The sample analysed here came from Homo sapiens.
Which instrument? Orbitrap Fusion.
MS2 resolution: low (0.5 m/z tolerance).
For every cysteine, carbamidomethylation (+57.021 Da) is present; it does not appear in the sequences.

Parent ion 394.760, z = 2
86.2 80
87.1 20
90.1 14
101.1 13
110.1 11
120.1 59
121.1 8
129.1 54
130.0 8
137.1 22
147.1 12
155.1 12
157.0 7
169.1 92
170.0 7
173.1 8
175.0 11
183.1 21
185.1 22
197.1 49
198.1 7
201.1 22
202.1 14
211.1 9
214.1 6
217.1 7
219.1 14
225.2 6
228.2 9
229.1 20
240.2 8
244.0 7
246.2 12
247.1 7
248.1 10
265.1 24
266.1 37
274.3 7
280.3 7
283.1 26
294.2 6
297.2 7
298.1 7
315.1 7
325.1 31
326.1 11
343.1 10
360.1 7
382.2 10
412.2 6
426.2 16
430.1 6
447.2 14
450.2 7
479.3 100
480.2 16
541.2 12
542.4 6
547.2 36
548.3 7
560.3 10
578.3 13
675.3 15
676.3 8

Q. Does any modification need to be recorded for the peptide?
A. Yes. Modification list: a heavy SILAC label on K7.

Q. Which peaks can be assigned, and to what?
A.
y1-H2O 137.1
y1 155.1
a2 183.1
b2 211.1
y4 2+ 240.2
y2-H2O 265.1
y2 283.1
y3 382.2
y4 479.3
y4 13C 480.2
y5 578.3
y6 675.3
y6 13C 676.3

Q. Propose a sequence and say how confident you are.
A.
* IPVPVQK[Label:13C(6)15N(2)] | near certain